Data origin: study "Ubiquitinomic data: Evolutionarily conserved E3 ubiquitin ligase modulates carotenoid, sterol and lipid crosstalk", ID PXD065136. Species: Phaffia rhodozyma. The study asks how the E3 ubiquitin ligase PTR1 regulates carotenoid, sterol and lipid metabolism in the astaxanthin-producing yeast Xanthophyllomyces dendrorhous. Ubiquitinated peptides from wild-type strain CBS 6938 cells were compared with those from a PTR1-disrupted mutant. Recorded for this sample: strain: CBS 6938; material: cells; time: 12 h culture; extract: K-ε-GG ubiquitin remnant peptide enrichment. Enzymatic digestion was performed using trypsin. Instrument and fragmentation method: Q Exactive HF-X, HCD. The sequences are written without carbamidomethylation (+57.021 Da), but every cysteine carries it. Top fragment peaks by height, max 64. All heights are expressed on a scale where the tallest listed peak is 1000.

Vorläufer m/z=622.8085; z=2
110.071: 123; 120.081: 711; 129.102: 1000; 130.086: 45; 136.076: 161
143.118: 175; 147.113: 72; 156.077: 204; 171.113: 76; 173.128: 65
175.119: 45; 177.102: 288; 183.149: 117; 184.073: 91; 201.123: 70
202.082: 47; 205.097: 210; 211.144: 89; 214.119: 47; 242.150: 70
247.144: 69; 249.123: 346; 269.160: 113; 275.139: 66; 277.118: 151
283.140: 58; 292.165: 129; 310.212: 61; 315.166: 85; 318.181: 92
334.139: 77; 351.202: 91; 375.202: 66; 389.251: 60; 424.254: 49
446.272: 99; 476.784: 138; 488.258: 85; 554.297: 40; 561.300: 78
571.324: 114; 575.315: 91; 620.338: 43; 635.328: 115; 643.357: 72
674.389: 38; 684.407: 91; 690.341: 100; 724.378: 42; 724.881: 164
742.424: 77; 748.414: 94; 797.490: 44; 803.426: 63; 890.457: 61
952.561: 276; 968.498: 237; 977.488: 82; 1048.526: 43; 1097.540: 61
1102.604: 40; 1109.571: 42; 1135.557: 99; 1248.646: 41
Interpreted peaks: 110.07 [immonium H], 120.08 [immonium F], 129.10 [y1-H2O], 130.09 [y1-NH3], 136.08 [immonium Y], 147.11 [y1], 249.12 [a2], 277.12 [b2], 334.14 [b3], 351.20 [y3], 488.26 [y4], 635.33 [y5], 748.41 [y6], 968.50 [y8], 1097.54 [y9]
Hits:
* FEGYIFHGFK [0.99]
Modifications: none | Theoretical neutral mass: 1243.6026 Da | Explained intensity: 43%